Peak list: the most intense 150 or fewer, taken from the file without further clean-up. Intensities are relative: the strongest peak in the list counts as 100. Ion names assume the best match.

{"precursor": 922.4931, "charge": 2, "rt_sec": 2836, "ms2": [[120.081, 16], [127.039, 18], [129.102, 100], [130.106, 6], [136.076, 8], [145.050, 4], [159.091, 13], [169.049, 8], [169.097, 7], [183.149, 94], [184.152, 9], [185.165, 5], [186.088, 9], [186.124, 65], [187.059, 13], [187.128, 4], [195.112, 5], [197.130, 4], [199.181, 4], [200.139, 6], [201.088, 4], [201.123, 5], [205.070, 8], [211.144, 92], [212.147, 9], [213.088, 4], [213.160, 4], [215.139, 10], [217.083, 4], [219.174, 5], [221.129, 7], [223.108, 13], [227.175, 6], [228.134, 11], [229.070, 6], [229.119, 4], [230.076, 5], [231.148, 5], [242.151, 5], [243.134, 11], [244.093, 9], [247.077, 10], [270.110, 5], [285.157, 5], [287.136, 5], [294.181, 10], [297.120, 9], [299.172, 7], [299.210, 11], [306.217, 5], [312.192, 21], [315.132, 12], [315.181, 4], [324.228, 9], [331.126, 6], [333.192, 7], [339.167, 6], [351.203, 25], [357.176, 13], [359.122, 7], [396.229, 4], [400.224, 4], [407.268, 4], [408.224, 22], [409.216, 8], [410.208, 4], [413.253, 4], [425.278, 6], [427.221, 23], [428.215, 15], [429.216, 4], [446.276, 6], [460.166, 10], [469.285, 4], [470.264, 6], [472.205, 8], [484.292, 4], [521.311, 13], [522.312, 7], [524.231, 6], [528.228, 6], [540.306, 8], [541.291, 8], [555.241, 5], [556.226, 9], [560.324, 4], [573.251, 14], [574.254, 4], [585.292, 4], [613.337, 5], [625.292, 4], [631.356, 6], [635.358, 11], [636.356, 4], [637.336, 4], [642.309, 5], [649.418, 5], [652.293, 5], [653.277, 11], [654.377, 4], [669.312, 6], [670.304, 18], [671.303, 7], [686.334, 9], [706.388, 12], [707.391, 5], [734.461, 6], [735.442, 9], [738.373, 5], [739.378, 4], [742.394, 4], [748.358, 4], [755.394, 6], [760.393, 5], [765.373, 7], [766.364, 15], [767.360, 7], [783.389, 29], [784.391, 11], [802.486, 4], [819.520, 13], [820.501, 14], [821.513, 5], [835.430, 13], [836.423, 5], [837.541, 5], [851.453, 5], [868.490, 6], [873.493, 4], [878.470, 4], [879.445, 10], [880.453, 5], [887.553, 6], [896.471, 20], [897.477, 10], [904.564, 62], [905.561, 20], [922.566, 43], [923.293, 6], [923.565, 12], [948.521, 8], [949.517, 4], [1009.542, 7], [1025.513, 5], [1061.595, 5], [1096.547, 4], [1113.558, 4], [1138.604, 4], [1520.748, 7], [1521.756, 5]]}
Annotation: y2 at 223.11; y3 at 351.20; y4 at 408.22; y5 at 521.31; y6 at 635.36; y7 at 706.39; y8 at 835.43; y9 at 948.52; y10 at 1061.60; y14 at 1520.75; b2 at 211.14; b3 at 324.23; b4 at 425.28; b5 at 540.31; b7 at 783.39; b8 at 896.47; b10 at 1138.60; y3-H2O at 333.19; y8-H2O++ at 409.22; b3-H2O at 306.22; b4-H2O at 407.27; b7-H2O at 765.37; b7-NH3 at 766.36; b8-H2O at 878.47; b8-NH3 at 879.45; a2 at 183.15; a7 at 755.39; internal-NLG at 285.16; internal-PIT-H2O at 294.18; internal-EAN-H2O at 297.12; internal-ANL at 299.17; internal-LGK at 299.21; internal-PIT at 312.19; internal-EAN at 315.13; internal-TDN at 331.13; internal-NEL-H2O at 339.17; internal-NEL at 357.18; internal-DNE at 359.12; internal-NLGK at 413.25; internal-PITD at 427.22; internal-IEAN at 428.22; internal-LGKF at 446.28; internal-TDNE at 460.17; internal-NELI at 470.26; internal-DNEL at 472.21; internal-PITDNE at 670.30; imm F at 120.08; a2 isotope at 184.15; b2 isotope at 212.15; internal-IEAN isotope at 429.22; y5 isotope at 522.31; y6 isotope at 636.36; internal-PITDNE isotope at 671.30; y7 isotope at 707.39; b7-NH3 isotope at 767.36; b7 isotope at 784.39; b8-NH3 isotope at 880.45; b8 isotope at 897.48; y9 isotope at 949.52; y14 isotope at 1521.76
Best candidate: LPITDNELIEANLGKFG, 0.99
Formula: C83H134N20O27 | Calculated mass: 1842.9727 Da | Bond coverage: 13 of 16 | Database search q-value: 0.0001 | Protein match: 60S ribosomal protein (AA0117_g6745, A0A177D905) | Precursor neutral mass: 1842.972 Da | Peptide ends: one end was not made by the enzyme

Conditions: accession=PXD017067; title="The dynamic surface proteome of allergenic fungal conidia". Sample conditions: organism: Alternaria alternata; material: resting conidia. Proteolysis was carried out with trypsin. Measurements were performed with Q Exactive as the instrument.